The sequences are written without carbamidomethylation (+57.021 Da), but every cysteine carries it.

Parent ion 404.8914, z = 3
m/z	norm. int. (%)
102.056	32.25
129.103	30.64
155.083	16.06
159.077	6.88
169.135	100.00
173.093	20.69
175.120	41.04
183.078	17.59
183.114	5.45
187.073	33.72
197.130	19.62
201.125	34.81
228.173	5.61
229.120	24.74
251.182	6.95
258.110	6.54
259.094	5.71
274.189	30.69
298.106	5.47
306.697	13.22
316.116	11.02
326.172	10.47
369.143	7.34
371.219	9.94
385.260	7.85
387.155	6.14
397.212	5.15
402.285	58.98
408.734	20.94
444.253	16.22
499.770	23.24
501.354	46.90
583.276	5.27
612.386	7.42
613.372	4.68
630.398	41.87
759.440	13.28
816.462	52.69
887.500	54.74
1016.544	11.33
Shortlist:
  PVEAGEEVKVR: 99%
Modifications: none
Monoisotopic mass: 1211.6510 Da
Precursor mass error: +1.1 ppm
Share of listed intensity explained: 89%
Cleavages seen: 9 of 10
Protein: Protein-glutamine gamma-glutamyltransferase 2 (TGM2, P21980)
Residues: 641-651
Organism: Homo sapiens
Explained peaks:
- 169.135: a2
- 402.285: y3
- 887.500: y8
- 816.462: y7
- 501.354: y4
- 630.398: y5
- 175.120: y1
- 201.125: VE-CO internal
- 187.073: GE internal
- 102.056: immonium E
- 274.189: y2
- 229.120: VE internal
- 499.770: y9-H2O^2+
- 408.734: y7^2+
- 197.130: b2
- 444.253: y8^2+
- 759.440: y6
- 306.697: y5-H2O^2+
- 1016.544: y9
- 316.116: GEE internal
- 326.172: b3
- 371.219: y6-H2O^2+
- 385.260: y3-NH3
- 612.386: y5-H2O
- 251.182: y4^2+
- 159.077: GE-CO internal
- 258.110: EAG internal
- 387.155: EAGE internal
- 259.094: EE internal
- 228.173: VK internal
- 298.106: GEE-H2O internal
- 583.276: b6
- 397.212: b4
- 613.372: y5-NH3

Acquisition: Sample species: Homo sapiens. Sample details: strain: SW480; material: colon carcinoma cells; treatment: KP1537; extract: cytoplasmic fraction; method: shotgun LC-MS/MS, Q Exactive. The fragmentation method was HCD.